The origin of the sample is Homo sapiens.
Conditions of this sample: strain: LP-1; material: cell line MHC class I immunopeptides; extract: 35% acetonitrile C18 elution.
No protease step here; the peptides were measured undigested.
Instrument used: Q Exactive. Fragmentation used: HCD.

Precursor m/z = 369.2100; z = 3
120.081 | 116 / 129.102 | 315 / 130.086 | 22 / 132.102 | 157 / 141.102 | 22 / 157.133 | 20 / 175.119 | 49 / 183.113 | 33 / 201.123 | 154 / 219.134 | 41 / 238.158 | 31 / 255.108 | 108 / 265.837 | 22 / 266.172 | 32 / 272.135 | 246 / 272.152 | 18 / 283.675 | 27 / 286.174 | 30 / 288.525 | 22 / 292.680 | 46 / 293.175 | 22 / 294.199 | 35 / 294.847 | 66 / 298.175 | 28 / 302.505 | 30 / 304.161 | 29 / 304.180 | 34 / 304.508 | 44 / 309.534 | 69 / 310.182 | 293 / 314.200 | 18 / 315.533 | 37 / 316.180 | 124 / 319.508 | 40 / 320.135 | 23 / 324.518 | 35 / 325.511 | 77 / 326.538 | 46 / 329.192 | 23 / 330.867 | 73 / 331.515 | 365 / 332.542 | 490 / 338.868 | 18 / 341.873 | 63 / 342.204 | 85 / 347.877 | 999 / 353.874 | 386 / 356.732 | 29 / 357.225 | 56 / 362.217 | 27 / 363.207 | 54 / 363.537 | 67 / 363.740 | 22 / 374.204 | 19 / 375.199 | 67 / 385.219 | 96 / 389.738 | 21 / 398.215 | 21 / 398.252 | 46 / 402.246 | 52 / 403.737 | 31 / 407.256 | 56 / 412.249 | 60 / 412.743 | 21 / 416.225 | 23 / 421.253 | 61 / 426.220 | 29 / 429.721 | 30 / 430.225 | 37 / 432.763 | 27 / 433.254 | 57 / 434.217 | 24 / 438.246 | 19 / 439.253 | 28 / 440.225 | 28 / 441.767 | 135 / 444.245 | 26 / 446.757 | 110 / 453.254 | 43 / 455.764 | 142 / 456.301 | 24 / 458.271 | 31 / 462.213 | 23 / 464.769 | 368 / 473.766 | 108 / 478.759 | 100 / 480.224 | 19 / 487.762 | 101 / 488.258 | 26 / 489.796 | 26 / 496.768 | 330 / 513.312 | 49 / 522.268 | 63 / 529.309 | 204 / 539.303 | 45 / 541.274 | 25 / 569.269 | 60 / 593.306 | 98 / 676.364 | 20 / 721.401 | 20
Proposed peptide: DRIKARM[Oxidation]SL
ID confidence: near certain, 99%
Mods: oxidation on M7 | Calculated mass: 1104.6074 Da | Precursor error: +0.7 ppm | Bond coverage: 7 of 8 | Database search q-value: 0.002 | Protein match: Transcription elongation factor SPT5 (SUPT5H, O00267) | Protein's organism: Homo sapiens | Observed mass: 1104.608 Da | Order taken from the database: R6-M7
Peak assignments: y1 +L 132.102 | y2 +S 219.134 | y4 +RM[Oxidation] 522.268 | y5 +A 593.306 | y6 +K 721.401 | y8+++ +RI 330.867 | b2 +DR 272.135 | b3 +I 385.219 | b4 +K 513.312 | b5++ +A 292.680 | b7++ +RM[Oxidation] 444.245 | b8++ +S 487.762 | y2-H2O 201.123 | y4-CH4SO 458.271 | y5-CH4SO 529.309 | b2-NH3 255.108 | b5-H2O++ 283.675 | b6-NH3++ 362.217 | b8-H2O++ 478.759 | a3 357.225 | p-CH4SO+++ 347.877 | p-H2O+++ 363.207 | p-NH3+++ 363.537